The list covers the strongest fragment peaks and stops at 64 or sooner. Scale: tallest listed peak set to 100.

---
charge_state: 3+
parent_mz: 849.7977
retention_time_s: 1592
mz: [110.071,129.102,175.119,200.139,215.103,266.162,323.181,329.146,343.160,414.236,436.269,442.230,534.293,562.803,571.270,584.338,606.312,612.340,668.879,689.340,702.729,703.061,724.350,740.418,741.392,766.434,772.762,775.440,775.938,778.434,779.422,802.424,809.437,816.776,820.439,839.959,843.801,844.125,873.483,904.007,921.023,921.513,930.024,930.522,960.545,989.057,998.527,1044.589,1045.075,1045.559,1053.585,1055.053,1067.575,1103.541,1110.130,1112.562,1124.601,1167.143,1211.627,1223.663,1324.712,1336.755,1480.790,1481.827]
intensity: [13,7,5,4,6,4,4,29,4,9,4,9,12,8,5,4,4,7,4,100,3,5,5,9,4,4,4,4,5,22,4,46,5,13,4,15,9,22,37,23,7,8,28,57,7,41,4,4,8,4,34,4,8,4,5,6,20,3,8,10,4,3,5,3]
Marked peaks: y1 +R = 175.119, y7 = 689.340, y8 +I = 802.424, y9 +K = 930.522, y10 +H = 1067.575, y10(2+) = 534.293, y11 +G = 1124.601, y11(2+) = 562.803, y12 +V = 1223.663, y12(2+) = 612.340, y13 +I = 1336.755, y13(2+) = 668.879, y15(2+) +NV = 775.440, y16(2+) +E = 839.959, y17(2+) +K = 904.007, y18(2+) +L = 960.545, y19(2+) +G = 989.057, y20(2+) +E = 1053.585, y21(2+) +L = 1110.130, y21(3+) = 740.418, y22(2+) +N = 1167.143, y22(3+) = 778.434, y23(3+) +D = 816.776, b2 +VD = 215.103, b3 +N = 329.146, b4 +L = 442.230, b5 +E = 571.270, b9 = 998.527, b10 +N = 1112.562, b11 +V = 1211.627, b11(2+) = 606.312, b12 +I = 1324.712, b14 +VG = 1480.790, b15(2+) +H = 809.437, b16(2+) +K = 873.483, b17(2+) +I = 930.024, y15-H2O(2+) = 766.434, y20-NH3(2+) = 1045.075, b7-NH3 = 724.350, b17-H2O(2+) = 921.023, b17-NH3(2+) = 921.513, a4 = 414.236, prec-H2O(3+) = 843.801, prec-NH3(3+) = 844.125, int. HK = 266.162, int. GHK = 323.181, int. DNL = 343.160, int. GHKI = 436.269, imm H = 110.071, y15(2+) iso1 = 775.938
ID: VDNLEGLKENVIVGHKIPAGTGMR (0.99)
Chemical formula: C110H187N33O34S | Calculated mass: 2546.3639 Da | Share of listed intensity explained: 92% | Bonds covered: 18 of 23 | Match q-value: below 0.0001 | Source protein: DNA-directed RNA polymerase subunit beta' (rpoC, F0RA29) | Protein's organism: Cellulophaga lytica | Observed mass: 2546.371 Da | Order not fixed by the main ion series: P18-M23

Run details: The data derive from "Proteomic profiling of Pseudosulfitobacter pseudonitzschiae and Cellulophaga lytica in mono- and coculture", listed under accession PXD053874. Species listed for the study: Cellulophaga lytica and Pseudosulfitobacter pseudonitzschiae. The sample: material: cells from agar colonies; medium: RMAR agar (1.2% agar). Cleaved with trypsin. The mass spectrometer used was Orbitrap Exploris 480, with HCD as the fragmentation method.